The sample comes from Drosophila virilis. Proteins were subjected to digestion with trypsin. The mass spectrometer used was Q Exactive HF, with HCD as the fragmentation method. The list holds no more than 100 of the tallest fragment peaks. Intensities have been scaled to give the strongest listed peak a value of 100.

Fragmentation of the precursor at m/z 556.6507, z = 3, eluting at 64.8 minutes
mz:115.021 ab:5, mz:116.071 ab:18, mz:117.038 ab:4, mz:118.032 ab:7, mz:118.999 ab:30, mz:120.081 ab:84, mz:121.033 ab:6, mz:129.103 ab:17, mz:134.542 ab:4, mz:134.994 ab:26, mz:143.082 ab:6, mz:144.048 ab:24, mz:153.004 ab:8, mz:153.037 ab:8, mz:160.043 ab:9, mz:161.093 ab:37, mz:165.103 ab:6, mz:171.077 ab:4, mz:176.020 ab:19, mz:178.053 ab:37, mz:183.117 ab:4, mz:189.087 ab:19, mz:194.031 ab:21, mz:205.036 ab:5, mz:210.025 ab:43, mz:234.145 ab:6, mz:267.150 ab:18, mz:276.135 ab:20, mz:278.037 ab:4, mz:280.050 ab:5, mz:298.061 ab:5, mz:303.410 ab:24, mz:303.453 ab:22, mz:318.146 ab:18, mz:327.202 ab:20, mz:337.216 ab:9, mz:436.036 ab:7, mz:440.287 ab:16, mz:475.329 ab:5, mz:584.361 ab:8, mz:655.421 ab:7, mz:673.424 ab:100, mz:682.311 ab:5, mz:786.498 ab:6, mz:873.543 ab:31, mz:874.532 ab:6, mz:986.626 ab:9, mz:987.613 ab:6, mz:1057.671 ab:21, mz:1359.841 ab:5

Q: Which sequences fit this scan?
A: TSFFQALSIPTKISK
Confidence: secure

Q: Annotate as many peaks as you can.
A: 673.42 [y6]; 120.08 [immonium F]; 161.09 [a2]; 873.54 [y8]; 1057.67 [y10]; 276.14 [int FQ]; 327.20 [int PTK]; 189.09 [b2]; 318.15 [b3-H2O]; 129.10 [y1-H2O]; 440.29 [int IPTK]; 986.63 [y9]; 337.22 [y6^2]; 584.36 [y11-H2O^2]; 655.42 [y6-H2O]; 234.15 [y2]; 682.31 [b6]; 475.33 [y4]; 171.08 [b2-H2O]

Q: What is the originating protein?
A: 60S acidic ribosomal protein P0 (Dvir\GJ13582, B4LE06), residues 135 to 149.

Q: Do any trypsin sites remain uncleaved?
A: 1 left uncut: after K12.

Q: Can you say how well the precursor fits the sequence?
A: Calculation gives m/z 556.6504, hence an error of +0.5 ppm.